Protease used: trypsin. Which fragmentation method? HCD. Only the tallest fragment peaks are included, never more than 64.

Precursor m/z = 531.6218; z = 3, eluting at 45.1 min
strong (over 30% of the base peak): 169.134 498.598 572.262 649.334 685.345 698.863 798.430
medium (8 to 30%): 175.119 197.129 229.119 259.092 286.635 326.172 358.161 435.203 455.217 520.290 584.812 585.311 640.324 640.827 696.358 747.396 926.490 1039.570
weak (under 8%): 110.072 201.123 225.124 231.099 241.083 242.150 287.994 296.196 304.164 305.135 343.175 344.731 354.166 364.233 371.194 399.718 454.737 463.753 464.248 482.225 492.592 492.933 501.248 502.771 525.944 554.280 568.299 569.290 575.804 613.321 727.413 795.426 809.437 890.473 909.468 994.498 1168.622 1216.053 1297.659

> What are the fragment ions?
Imm-H 110.072
a2 169.134
y1 175.119
b2 197.129
internal-VE-CO 201.123
internal-VE 229.119
internal-EE-CO 231.099
internal-EE-H2O 241.083
internal-IQ 242.150
internal-EE 259.092
y4 2+ 286.635
b3 296.196
y2 304.164
internal-PVE 326.172
y5 2+ 343.175
internal-VEE 358.161
internal-IIH 364.233
internal-EIQ 371.194
y6 2+ 399.718
y3 435.203
internal-PVEE 455.217
y7 2+ 463.753
y12 3+ 498.598
y8 2+ 520.290
prec-NH3 3+ 525.944
b5 554.280
internal-PVEEI 568.299
y4 572.262
y9-H2O 2+ 575.804
y9 2+ 584.812
y9 2+ 13C 585.311
y10-H2O 2+ 640.324
y10-H2O 2+ 13C 640.827
y10 2+ 649.334
y5 685.345
internal-PVEEIQ 696.358
y11 2+ 698.863
y12 2+ 747.396
b7 795.426
y6 798.430
y7-NH3 909.468
y7 926.490
y8 1039.570
y9 1168.622
y10 1297.659

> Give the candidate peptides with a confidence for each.
  VPVEEIQIIHMER (99%)